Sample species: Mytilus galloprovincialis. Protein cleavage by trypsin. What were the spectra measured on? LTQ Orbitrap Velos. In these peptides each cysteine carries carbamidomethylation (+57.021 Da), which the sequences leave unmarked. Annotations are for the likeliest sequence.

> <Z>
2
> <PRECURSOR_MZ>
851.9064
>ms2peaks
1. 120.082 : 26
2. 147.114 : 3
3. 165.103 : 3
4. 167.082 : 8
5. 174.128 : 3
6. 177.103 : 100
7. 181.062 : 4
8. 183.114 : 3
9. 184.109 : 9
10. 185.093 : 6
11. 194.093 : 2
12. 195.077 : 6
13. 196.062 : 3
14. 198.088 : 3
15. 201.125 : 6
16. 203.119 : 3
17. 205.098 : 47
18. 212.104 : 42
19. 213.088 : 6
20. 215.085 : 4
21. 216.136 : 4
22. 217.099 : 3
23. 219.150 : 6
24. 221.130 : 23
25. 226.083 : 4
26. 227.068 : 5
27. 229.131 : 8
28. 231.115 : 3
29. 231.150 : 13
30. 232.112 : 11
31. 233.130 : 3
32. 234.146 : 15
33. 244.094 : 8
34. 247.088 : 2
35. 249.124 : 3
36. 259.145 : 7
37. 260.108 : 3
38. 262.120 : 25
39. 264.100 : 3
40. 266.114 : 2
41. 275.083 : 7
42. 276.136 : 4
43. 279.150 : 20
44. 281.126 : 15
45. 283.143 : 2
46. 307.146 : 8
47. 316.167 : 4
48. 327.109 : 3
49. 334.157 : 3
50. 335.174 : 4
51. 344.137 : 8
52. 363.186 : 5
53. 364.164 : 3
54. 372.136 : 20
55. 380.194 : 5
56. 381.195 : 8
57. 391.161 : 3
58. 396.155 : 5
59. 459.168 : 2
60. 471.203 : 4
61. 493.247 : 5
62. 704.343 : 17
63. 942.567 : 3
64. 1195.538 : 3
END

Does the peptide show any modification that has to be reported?
The answer is no.

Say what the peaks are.
147.114 [y1], 234.146 [y2], 493.247 [y4], 704.343 [y6], 1195.538 [y10], 205.098 [b2], 262.120 [b3], 216.136 [y2-H2O], 177.103 [a2], 183.114 [int(VT-H2O)], 184.109 [int(PN-CO)], 185.093 [int(DP-CO)], 201.125 [int(VT)], 212.104 [int(PN)], 213.088 [int(DP)], 221.130 [int(TF-CO)], 231.115 [int(TF-H2O)], 232.112 [int(CV-CO)], 244.094 [int(QD)], 247.088 [int(NC-CO)], 249.124 [int(TF)], 260.108 [int(CV)], 275.083 [int(NC)], 276.136 [int(FQ)], 372.136 [int(PNC)], 391.161 [int(FQD)], 471.203 [int(PNCV)], 120.082 [F immonium]

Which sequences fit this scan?
GFGFVTFQDPNCVSK
Probability correct: 99%

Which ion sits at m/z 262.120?
Identity of m/z 262.120: b3 - the first 3 residues (GFG), charge 1+.

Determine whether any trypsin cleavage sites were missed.
None present.

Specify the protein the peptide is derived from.
RRM domain-containing protein (MGAL_10B057599, A0A8B6C968), residues 58 to 72.